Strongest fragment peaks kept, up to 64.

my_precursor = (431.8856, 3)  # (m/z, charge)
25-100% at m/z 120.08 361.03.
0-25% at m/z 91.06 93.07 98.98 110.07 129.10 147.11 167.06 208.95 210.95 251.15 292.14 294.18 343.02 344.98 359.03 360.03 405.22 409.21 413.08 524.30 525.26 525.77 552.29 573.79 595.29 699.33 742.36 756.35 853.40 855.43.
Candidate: FPGHLFWDFK
Probability: 99%
Mods: none; Chemical formula: C67H84N14O13; Precursor error: +0.6 ppm; Matched intensity: 64%; Bonds covered: 8 of 9; Protein: E3 ubiquitin-protein ligase Hakai (Cbll1, Q9JIY2); Location: 85-94; Organism: Mus musculus; Residues the ladder does not order: G3-H4
Peak annotations:
y1: 147.11
y2: 294.18
y3: 409.21
y4: 595.29
y5: 742.36
y6: 855.43
y8^2: 525.26
y9^2: 573.79
b5: 552.29
y1-H2O: 129.10
a5: 524.30
internal-HL: 251.15
internal-PGH: 292.14
internal-PGHL: 405.22
H immonium: 110.07
F immonium: 120.08

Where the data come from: Sample source (organism): Mus musculus. Experimental condition: material: nuclear extract; extract: GFP-trap immunoprecipitate. The proteins were cleaved with trypsin. Fragment spectra were generated by HCD and measured on Q Exactive HF-X.